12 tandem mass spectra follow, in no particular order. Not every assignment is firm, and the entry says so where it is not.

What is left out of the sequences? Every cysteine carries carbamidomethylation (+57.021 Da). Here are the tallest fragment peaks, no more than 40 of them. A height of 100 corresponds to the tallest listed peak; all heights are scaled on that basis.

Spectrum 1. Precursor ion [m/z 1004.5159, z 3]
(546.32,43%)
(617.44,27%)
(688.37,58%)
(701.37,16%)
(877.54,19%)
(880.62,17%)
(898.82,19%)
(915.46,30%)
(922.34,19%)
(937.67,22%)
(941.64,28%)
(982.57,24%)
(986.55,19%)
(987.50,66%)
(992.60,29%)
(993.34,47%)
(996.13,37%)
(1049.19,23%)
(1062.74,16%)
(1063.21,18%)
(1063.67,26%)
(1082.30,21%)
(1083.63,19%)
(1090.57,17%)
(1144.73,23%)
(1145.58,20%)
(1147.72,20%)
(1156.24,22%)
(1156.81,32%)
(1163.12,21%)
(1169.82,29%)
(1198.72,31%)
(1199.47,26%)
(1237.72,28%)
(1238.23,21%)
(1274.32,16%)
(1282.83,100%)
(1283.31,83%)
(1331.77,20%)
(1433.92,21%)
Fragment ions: 546.32: y6, 617.44: y7, 688.37: y8, 992.60: y22^2+, 1049.19: y23^2+, 1156.24: y25^2+, 1282.83: y28^2+, 701.37: b6, 915.46: b8
What it could be:
* [+43.0058]-EQFPGVDVIGGNIATAEAALDLVAAGADGVK [long shot]
Neutral mass: 3010.526 Da

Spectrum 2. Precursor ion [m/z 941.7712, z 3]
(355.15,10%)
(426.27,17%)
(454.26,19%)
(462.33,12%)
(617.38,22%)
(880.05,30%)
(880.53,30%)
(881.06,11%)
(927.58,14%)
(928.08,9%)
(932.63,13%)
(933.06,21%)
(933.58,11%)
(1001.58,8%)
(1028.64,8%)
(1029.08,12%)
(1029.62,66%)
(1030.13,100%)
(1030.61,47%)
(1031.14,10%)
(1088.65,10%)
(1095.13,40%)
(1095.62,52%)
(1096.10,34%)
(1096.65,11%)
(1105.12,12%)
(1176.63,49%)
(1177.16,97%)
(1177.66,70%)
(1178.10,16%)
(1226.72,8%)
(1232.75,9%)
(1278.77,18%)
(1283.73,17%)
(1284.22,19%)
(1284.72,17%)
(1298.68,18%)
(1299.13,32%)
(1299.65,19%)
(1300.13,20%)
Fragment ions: 462.33: y4, 880.05: y16^2+, 1029.62: y19^2+, 1095.13: y20^2+, 1176.63: y21^2+, 1283.73: y23^2+, 1299.65: y12-NH3, 927.58: y17-H2O^2+, 355.15: b3-H2O, 454.26: b4-H2O, 617.38: b5-H2O
What it could be:
* EQDVYMGELPLMTDHGAFVIN[+0.9840]GTER [likely]
Neutral mass: 2822.292 Da

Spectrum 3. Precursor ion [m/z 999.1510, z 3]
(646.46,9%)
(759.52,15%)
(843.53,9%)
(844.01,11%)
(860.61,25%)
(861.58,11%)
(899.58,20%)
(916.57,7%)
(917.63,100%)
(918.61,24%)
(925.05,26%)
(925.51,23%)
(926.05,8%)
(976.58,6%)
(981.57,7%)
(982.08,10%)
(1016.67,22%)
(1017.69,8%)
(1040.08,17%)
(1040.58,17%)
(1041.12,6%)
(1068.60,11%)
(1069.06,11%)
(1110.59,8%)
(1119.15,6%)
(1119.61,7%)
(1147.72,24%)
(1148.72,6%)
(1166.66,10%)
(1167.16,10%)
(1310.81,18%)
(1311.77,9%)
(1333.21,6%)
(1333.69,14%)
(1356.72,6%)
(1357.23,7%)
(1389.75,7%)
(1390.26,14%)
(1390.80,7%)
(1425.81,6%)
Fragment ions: 646.46: y6, 759.52: y7, 860.61: y8, 917.63: y9, 1016.67: y10, 1147.72: y11, 1310.81: y12, 1356.72: y24^2+, 925.05: b16^2+, 1040.08: b18^2+, 1068.60: b19^2+, 1119.15: b20^2+, 1333.21: b24^2+, 1389.75: b25^2+, 899.58: y9-H2O, 981.57: b17-H2O^2+, 1166.66: b21-H2O^2+, 843.53: b15^2+ or y8-NH3, 861.58: y8 isotope, 918.61: y9 isotope, 1017.69: y10 isotope, 1148.72: y11 isotope, 1311.77: y12 isotope
What it could be:
* AIVN[+0.9840]GEYDHLPEQAFYMVGTIDEAIAK [toss-up]
* AIVNGEYDHLPEQ[+0.9840]AFYMVGTIDEAIAK [long shot]
Neutral mass: 2994.431 Da

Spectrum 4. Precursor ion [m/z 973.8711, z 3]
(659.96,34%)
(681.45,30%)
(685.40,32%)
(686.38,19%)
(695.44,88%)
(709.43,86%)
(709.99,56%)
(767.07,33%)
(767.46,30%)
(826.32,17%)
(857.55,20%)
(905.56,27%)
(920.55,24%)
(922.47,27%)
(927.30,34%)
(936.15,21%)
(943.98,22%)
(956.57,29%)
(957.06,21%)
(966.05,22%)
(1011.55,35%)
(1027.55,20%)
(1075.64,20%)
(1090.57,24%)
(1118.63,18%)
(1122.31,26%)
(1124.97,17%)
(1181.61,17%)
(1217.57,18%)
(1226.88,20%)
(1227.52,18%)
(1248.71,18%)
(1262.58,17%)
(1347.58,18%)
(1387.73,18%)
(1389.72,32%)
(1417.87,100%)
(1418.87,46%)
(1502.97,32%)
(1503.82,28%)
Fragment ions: no assignments
What it could be: no peptide assigned
Neutral mass: 2918.591 Da

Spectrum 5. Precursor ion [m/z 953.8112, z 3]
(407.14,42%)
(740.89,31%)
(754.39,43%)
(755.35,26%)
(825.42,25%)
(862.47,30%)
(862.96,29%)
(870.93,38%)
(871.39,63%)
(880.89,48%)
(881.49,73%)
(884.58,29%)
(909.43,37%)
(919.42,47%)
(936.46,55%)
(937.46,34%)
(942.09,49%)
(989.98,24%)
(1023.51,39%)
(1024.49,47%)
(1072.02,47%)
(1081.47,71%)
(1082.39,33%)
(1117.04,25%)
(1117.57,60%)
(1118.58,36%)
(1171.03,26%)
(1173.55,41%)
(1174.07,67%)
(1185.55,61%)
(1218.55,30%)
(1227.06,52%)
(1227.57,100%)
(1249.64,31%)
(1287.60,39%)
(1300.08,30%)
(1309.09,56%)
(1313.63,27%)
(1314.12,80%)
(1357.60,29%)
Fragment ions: 881.49: y8, 1023.51: y10, 1117.04: y21^2+, 1174.07: y22^2+, 1287.60: y24^2+, 862.47: b16^2+, 919.42: b17^2+, 989.98: b19^2+, 1072.02: b20^2+, 1185.55: b22^2+, 1314.12: b25^2+, 1357.60: b26^2+
What it could be:
* GDLDILNFALNAEHQ[+0.9840]AIAAYQVGAESK [toss-up]
* GDLDILNFALN[+0.9840]AEHQAIAAYQVGAESK [long shot]
* GDLDILN[+0.9840]FALNAEHQAIAAYQVGAESK [long shot]
Source protein: Ferritin (BAE27_14090, A0A1E7YYQ1)
Position in protein: 54-80
Taxon: Acidithiobacillus caldus
Neutral mass: 2858.412 Da

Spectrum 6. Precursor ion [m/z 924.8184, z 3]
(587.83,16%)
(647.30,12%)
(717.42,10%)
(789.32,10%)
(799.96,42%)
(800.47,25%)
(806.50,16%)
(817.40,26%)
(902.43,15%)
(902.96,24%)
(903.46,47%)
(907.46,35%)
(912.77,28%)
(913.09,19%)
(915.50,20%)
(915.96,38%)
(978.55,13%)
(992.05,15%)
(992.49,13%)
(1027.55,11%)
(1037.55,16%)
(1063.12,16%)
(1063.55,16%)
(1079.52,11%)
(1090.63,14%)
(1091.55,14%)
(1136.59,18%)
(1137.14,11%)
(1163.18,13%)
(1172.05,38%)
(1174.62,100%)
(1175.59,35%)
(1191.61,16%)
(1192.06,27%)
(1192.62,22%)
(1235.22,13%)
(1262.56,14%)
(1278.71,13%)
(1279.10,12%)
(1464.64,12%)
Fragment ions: 817.40: y8, 799.96: y15^2+, 992.05: y20^2+, 1136.59: y23^2+, 1172.05: y24^2+, 789.32: b9, 1235.22: b26^2+, 1163.18: y24-H2O^2+, 647.30: y6 or b7, 1027.55: y21^2+ or b12-H2O, 1063.12: y22^2+ or b23^2+
What it could be:
* SAQAAAFAAAQGAGEVLNLRGGISAWAGR with an M+1 precursor [very likely]
Backbone bonds with an ion: 6 of 28
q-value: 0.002
Neutral mass: 2771.433 Da (M+1 peak)

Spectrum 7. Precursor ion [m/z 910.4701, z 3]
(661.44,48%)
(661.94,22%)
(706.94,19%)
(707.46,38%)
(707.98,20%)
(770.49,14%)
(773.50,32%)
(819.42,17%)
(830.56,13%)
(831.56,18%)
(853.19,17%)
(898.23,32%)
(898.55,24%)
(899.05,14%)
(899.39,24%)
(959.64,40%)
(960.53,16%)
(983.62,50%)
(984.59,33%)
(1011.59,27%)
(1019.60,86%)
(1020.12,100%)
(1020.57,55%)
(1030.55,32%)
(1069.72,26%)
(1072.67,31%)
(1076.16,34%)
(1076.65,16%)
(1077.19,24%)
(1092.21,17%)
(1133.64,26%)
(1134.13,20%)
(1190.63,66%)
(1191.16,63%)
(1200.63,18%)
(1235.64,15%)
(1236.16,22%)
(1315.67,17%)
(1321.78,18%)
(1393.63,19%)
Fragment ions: 983.62: y10, 1321.78: y13, 661.44: y13^2+, 898.23: y17^2+, 1019.60: y20^2+, 1076.16: y21^2+, 1133.64: y22^2+, 1190.63: y23^2+, 1072.67: b19^2+, 1235.64: b23^2+, 984.59: y10 isotope
What it could be:
* WYNN[+0.9840]IGGQIDFVPLQPTAKPGGDIK [toss-up]
* WYNNIGGQ[+0.9840]IDFVPLQPTAKPGGDIK [long shot]
* WYN[+0.9840]NIGGQIDFVPLQPTAKPGGDIK [long shot]
Neutral mass: 2728.388 Da

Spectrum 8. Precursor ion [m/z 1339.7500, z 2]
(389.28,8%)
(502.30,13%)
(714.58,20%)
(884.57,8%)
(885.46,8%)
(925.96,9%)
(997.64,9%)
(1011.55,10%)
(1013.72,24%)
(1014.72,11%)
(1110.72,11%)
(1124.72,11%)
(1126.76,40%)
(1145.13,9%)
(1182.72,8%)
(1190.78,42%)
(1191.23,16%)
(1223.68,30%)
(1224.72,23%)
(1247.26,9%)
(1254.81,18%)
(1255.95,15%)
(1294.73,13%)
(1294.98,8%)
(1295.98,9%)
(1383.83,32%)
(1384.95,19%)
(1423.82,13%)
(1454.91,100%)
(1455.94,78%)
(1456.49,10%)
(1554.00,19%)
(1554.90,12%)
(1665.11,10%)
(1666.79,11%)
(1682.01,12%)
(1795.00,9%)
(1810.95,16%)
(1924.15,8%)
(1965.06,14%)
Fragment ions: 389.28: y3, 502.30: y4, 714.58: y6, 884.57: y8, 1013.72: y9, 1126.76: y10, 1254.81: y11, 1383.83: y12, 1454.91: y13, 1554.00: y14, 1682.01: y15, 1810.95: y16, 1924.15: y17, 1190.78: y21^2+, 1247.26: y22^2+, 1124.72: b10, 1223.68: b11, 1294.73: b12, 1423.82: b13, 1665.11: b15 or y15-NH3, 1014.72: y9 isotope, 1224.72: b11 isotope, 1255.95: y11 isotope, 1384.95: y12 isotope, 1455.94: y13 isotope, 1554.90: y14 isotope
What it could be:
* LALPETELEQVAEQLEGILVLIEK with an M+1 precursor [near certain]
Backbone bonds with an ion: 15 of 23
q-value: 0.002
Source protein: Aspartyl/glutamyl-tRNA(Asn/Gln) amidotransferase subunit C (gatC, A0A1E7YLS7)
Position in protein: 17-40
Taxon: Acidithiobacillus caldus
Neutral mass: 2677.485 Da (M+1 peak)

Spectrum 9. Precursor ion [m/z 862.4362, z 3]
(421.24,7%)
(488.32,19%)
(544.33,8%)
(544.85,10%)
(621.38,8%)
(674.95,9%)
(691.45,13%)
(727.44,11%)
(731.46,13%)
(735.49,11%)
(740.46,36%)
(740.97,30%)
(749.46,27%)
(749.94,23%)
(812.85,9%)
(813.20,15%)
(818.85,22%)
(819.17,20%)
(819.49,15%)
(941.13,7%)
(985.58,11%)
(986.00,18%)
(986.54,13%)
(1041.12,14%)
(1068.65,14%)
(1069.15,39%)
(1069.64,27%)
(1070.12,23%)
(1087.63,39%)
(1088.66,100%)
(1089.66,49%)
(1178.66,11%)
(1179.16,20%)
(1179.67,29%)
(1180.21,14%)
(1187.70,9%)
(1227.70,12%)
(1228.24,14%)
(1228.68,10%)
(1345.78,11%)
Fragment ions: 488.32: y4, 731.46: y7, 1087.63: y10, 544.33: y10^2+, 1069.15: y21^2+, 1179.16: y23^2+, 1227.70: y24^2+, 818.85: y24^3+, 621.38: b12^2+, 749.94: b15^2+, 691.45: b14-H2O^2+, 421.24: a4, 740.97: b15-H2O^2+ or y14^2+
What it could be:
* MPGYGTVN[+0.9840]LGLHGTVPMQGSVPMLK [toss-up]
* MPGYGTVNLGLHGTVPMQ[+0.9840]GSVPMLK [long shot]
Neutral mass: 2584.287 Da

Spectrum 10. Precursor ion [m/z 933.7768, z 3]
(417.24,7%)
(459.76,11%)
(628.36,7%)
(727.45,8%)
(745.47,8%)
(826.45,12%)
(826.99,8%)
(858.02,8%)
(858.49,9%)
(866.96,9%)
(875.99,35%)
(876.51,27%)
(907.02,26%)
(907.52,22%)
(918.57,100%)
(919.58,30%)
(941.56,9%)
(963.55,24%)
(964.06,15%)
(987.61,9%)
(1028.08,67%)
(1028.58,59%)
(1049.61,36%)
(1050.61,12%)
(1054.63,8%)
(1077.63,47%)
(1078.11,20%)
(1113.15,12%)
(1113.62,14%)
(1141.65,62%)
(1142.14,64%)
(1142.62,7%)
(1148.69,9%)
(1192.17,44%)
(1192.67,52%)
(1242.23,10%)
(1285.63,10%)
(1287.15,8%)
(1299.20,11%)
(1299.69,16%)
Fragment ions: 918.57: y8, 459.76: y8^2+, 1049.61: y9, 1148.69: y10, 858.49: y15^2+, 907.02: y16^2+, 963.55: y17^2+, 1028.08: y18^2+, 1077.63: y19^2+, 1113.15: y20^2+, 1141.65: y21^2+, 1192.17: y22^2+, 1299.20: y24^2+, 417.24: b4, 745.47: b8, 987.61: b10, 826.45: b16^2+, 875.99: b17^2+, 941.56: b18^2+, 628.36: b7-H2O, 727.45: b8-H2O, 866.96: b17-H2O^2+, 919.58: y8 isotope, 1050.61: y9 isotope
What it could be:
* TTDVTGAVELPEGVEMVMPGDNIQFK and a sodium ion in place of a proton (+21.982 Da), position not fixed by the fragments [toss-up]
Neutral mass: 2798.309 Da

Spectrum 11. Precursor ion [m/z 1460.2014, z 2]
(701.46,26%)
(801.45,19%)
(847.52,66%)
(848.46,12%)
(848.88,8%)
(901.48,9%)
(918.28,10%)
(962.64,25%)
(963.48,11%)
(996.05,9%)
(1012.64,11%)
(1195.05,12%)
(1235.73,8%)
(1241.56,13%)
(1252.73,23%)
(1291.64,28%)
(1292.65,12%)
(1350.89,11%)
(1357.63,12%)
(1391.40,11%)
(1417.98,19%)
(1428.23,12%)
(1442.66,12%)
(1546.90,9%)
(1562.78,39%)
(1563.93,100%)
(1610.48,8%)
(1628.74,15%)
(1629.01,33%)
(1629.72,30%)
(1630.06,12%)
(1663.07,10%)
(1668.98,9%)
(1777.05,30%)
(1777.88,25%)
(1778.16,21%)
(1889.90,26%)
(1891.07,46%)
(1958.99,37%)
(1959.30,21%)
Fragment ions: 847.52: y7, 962.64: y8, 1291.64: y11, 1562.78: y14, 1777.05: y16, 1889.90: y17, 1195.05: y22^2+, 1357.63: b13, 1629.01: b16, 801.45: b8-NH3, 1012.64: b10-H2O, 1241.56: b12-NH3, 848.46: y7 isotope, 963.48: y8 isotope, 1292.65: y11 isotope, 1777.88: y16 isotope
What it could be:
* DVTTDN[+0.9840]GNVILDVTGLDLTDPLAMEMR [toss-up]
* DVTTDNGN[+0.9840]VILDVTGLDLTDPLAMEMR [long shot]
Neutral mass: 2918.388 Da

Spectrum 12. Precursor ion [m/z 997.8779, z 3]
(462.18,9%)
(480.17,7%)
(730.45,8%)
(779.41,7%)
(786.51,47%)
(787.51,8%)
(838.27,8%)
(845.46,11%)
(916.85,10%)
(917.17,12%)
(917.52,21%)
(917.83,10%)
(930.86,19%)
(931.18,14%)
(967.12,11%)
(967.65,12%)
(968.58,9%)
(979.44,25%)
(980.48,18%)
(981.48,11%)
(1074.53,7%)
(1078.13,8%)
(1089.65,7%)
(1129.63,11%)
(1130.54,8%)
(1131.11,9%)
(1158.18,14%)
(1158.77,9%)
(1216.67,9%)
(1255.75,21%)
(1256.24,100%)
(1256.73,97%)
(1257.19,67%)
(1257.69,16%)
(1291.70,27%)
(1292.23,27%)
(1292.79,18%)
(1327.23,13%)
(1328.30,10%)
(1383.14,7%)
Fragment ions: 730.45: y6, 845.46: y7, 967.12: y17^2+, 1255.75: y22^2+, 1291.70: y23^2+, 1327.23: y24^2+, 930.86: y25^3+, 480.17: b5, 917.52: b17^2+, 462.18: b5-H2O
What it could be:
* EAHAAPVHEDLLPLLARPVDDLELTVR with an M+2 precursor [very likely]
Backbone bonds with an ion: 8 of 26
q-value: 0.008
Source protein: DNA-directed RNA polymerase subunit alpha (rpoA, A0A1E7YTV7)
Position in protein: 237-263
Taxon: Acidithiobacillus caldus
Neutral mass: 2990.612 Da (M+2 peak)

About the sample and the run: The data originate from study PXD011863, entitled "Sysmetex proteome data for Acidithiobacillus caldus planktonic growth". Taxon: Acidithiobacillus caldus. enzyme=trypsin. Acquisition instrument: LTQ Orbitrap Elite. Fragment tolerance: 0.5 m/z.